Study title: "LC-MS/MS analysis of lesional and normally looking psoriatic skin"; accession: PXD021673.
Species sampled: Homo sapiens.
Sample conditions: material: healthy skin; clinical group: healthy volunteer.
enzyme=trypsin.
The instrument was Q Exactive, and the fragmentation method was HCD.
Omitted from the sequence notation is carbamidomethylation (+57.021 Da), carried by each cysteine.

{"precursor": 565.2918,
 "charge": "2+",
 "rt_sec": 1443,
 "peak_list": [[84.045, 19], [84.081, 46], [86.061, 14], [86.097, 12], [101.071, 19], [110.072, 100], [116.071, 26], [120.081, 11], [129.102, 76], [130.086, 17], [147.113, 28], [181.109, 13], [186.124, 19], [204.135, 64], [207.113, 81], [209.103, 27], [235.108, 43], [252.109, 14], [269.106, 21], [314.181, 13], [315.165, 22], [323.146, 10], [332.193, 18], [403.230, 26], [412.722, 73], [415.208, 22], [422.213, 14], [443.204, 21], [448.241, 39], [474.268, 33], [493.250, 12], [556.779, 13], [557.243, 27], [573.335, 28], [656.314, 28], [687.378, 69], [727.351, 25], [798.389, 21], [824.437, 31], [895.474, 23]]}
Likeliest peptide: SFAHNVAAQGK
ID confidence: secure
Mods: none
Explained intensity: 93%
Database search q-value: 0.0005
Source protein: Rab GDP dissociation inhibitor beta (GDI2, P50395)
Peak annotations: 84.045 [immonium Q-NH3], 84.081 [immonium K-NH3], 101.071 [immonium Q], 110.072 [immonium H], 120.081 [immonium F], 129.102 [y1-H2O], 130.086 [y1-NH3], 147.113 [y1], 181.109 [internal AH-CO], 186.124 [y2-H2O], 204.135 [y2], 207.113 [a2], 209.103 [internal AH], 235.108 [b2], 252.109 [internal HN], 314.181 [y3-H2O], 315.165 [y3-NH3], 323.146 [internal AHN], 332.193 [y3], 403.230 [y4], 412.722 [y8++], 415.208 [a4], 422.213 [internal AHNV], 443.204 [b4], 448.241 [y9++], 474.268 [y5], 556.779 [p-NH3++], 557.243 [b5], 573.335 [y6], 656.314 [b6], 687.378 [y7], 727.351 [b7], 798.389 [b8], 824.437 [y8], 895.474 [y9]